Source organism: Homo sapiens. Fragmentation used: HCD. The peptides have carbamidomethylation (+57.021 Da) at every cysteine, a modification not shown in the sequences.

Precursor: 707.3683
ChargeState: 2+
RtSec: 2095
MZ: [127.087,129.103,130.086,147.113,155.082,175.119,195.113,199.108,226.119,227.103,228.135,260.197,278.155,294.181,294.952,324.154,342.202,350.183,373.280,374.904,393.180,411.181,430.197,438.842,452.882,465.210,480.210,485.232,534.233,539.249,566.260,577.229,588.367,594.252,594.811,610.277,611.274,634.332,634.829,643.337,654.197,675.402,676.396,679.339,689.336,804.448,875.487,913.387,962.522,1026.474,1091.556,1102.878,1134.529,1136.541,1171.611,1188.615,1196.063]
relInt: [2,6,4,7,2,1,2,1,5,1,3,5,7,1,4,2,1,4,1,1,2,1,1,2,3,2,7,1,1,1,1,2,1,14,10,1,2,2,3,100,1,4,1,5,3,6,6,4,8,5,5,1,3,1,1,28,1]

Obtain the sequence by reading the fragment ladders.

Taking the precursor at m/z 707.3683 with its charge of 2+, we get a neutral mass of 1412.722 Da.

y series from the C-terminal end, starting value H2O + H+ (19.018):
y1 147.113: +128.095 = K
y2 260.197: +113.084 = L/I
y3 373.280: +113.083 = L/I
y5 588.367: +215.087 = maybe N + T, or Q + S; order not shown
y6 675.402: +87.035 = S
y7 804.448: +129.046 = E
y8 875.487: +71.039 = A
y9 962.522: +87.035 = S
y10 1091.556: +129.034 = E
y11 1188.615: +97.059 = P
Going from the last y ion to the whole peptide (MH+): 225.11 = maybe P + Q; order not shown

b series, N-terminal residue first, counted from a proton (1.007):
b 226.119: +225.112 = maybe P + Q; order not shown
b 539.249: +313.130 = residues left unassigned

Combined: {225.112}PESAES{215.087}LLK. These steps give only the mass of each gap. L is written for L/I.

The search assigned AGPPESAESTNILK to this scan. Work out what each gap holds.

AGP weighs 225.111, for the gap of 225.112.
TN weighs 215.091, for the gap of 215.087.
Peptide mass: 1412.715 Da (calculated).

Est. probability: 99%
Peak assignments:
| m/z | ion |
|---|---|
| 643.337 | y12(2+) |
| 1188.615 | y11 |
| 594.811 | y11(2+) |
| 962.522 | y9 |
| 147.113 | y1 |
| 804.448 | y7 |
| 129.103 | y1-H2O |
| 875.487 | y8 |
| 260.197 | y2 |
| 1091.556 | y10 |
| 226.119 | b3 |
| 675.402 | y6 |
| 130.086 | y1-NH3 |
| 634.829 | y12-NH3(2+) |
| 228.135 | int NI |
| 634.332 | y12-H2O(2+) |
| 127.087 | int GP-CO |
| 195.113 | int PP |
| 324.154 | int PPE |
| 155.082 | int GP |
| 227.103 | int PE |
| 539.249 | b6 |
| 373.280 | y3 |
| 199.108 | int PE-CO |
| 588.367 | y5 |